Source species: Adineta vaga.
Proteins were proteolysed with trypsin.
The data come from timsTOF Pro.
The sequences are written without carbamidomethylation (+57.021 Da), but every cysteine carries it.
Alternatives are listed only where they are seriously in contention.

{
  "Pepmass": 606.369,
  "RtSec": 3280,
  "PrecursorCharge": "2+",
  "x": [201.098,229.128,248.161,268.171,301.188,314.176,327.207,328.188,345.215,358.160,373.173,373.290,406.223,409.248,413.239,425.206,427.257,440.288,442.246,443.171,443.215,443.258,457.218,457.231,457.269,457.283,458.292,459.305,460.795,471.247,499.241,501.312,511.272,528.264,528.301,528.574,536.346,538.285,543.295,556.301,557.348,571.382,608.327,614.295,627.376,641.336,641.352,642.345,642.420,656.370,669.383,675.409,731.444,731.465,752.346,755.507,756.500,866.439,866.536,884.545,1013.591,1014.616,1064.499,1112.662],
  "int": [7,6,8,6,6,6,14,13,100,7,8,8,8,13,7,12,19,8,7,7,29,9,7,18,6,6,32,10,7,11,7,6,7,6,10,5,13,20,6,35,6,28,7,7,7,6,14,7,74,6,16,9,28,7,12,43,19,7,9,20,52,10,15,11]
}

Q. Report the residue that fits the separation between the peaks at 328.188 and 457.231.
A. Gap 129.043: glutamate (E), residue mass 129.043.

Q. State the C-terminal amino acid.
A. It is lysine (K).

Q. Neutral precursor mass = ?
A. 1210.723 Da, from (m/z − 1.00728) × 2.

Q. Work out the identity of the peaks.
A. 248.161 is y2 | 327.207 is y3-H2O | 328.188 is b3 | 345.215 is y3 | 358.160 is internal VEE | 427.257 is internal EIAI | 440.288 is y4-H2O | 443.215 is internal EEIA | 457.231 is b4 | 471.247 is internal VEEI | 571.382 is y5 | 641.352 is b6 | 642.420 is y6 | 755.507 is y7 | 866.536 is y8-H2O | 884.545 is y8 | 1013.591 is y9 | 1112.662 is y10

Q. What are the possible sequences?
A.
- VVEEIAIIPTK - 99%

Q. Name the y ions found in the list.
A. y2, y3, y5, y6, y7, y8, y9 and y10.

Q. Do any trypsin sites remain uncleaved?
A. Missed cleavages: none.

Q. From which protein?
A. Small ribosomal subunit protein eS17 (EDS130_LOCUS8661, A0A813XUE3, Adineta ricciae), residues 34 to 44 (shared; other genes: 6).

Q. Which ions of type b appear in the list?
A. b3, b4 and b6.